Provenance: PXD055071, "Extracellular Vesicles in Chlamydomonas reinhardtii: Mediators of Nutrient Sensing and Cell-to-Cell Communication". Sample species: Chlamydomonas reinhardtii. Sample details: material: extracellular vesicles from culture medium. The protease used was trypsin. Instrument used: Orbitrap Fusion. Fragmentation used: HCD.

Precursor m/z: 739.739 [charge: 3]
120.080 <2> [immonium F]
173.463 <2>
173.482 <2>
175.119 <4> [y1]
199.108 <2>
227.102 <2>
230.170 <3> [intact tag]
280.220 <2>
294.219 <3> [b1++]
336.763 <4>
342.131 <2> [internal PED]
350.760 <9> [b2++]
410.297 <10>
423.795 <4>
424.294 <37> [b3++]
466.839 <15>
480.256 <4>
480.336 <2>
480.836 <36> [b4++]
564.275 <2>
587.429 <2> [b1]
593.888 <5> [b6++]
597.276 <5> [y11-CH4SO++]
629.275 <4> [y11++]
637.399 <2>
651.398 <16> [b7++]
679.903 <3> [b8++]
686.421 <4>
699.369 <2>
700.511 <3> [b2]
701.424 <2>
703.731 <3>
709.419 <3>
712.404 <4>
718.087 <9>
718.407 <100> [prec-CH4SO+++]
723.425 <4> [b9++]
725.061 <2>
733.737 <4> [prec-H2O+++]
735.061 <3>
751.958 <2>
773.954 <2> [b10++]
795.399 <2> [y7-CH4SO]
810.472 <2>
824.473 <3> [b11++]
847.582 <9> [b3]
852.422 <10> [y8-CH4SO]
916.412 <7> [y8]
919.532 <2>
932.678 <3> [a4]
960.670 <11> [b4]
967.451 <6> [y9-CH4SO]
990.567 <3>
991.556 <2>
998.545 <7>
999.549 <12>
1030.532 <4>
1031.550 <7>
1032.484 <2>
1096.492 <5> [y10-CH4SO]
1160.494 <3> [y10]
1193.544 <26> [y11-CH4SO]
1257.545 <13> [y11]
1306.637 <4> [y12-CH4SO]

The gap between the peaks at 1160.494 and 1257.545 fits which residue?
Between the peaks lies a gap of 97.051, matching proline (P), for which the residue mass is 97.053.

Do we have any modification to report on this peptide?
Yep: a TMT 6/10/11-plex tag on the N-terminus, a TMT 6/10/11-plex tag on K1 and oxidation on M12.

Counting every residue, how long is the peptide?
Its length is 15 residues.

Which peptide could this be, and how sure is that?
[TMT6plex]-K[TMT6plex]LFLPEDGSTTM[Oxidation]TFR
ID confidence: 0.99

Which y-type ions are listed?
y1, y8, y10 and y11.

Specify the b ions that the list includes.
b1, b2, b3, b4, b6, b7, b8, b9, b10 and b11.

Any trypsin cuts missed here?
1 found, after K1.

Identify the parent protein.
Uncharacterized protein (CHLRE_11g475150v5, A8JFQ9), residues 101 to 115.